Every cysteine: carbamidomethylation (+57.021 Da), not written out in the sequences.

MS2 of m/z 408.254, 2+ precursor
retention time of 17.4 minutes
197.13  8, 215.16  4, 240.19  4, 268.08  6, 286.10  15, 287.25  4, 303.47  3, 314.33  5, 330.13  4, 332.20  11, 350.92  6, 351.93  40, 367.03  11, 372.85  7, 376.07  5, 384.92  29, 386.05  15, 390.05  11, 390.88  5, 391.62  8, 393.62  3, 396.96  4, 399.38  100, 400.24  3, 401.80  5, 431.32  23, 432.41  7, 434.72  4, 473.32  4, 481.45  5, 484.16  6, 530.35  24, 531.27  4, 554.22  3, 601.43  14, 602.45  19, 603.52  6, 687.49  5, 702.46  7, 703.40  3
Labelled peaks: 197.13 [b(2)-H2O], 215.16 [b(2)], 268.08 [b(3)-H2O], 286.10 [b(3)], 332.20 [y(3)], 351.93 [y(7)++], 399.38 [precursor-H2O++], 431.32 [y(4)], 432.41 [y(4) 13C], 484.16 [b(5)], 530.35 [y(5)], 531.27 [y(5) 13C], 601.43 [y(6)], 702.46 [y(7)], 703.40 [y(7) 13C]
Best candidate: (+42.01)-ATAVVGKK (0.99)
Modifications: acetylation on the N-terminus; Formula: C36H66N10O11; Matched intensity: 60%; Cleavages seen: 5 of 7; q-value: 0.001; Protein: threonine--tRNA ligase (Tb05.28F8.150, Q57W54); Position in protein: 2-9; Precursor neutral mass: 814.493 Da

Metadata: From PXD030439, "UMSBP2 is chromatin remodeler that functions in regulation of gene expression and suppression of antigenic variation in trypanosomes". Taxonomy: Trypanosoma brucei. The study examines whether the Trypanosoma brucei zinc-finger protein UMSBP2 acts as a chromatin remodeler. Proteins binding UMSBP2 were captured from cell lysate on an affinity column carrying UMSBP2, eluted with high salt, separated by SDS-PAGE, and gel bands were identified by LC-MS/MS. Conditions of this sample: material: cell lysate; treatment: affinity pull-down with TbUMSBP2 bait; extract: high-salt eluate, SDS-PAGE gel band, tryptic digest. The digestion used trypsin. Instrument and fragmentation method: LTQ Orbitrap, CID. MS2 resolution: low (0.5 m/z tolerance).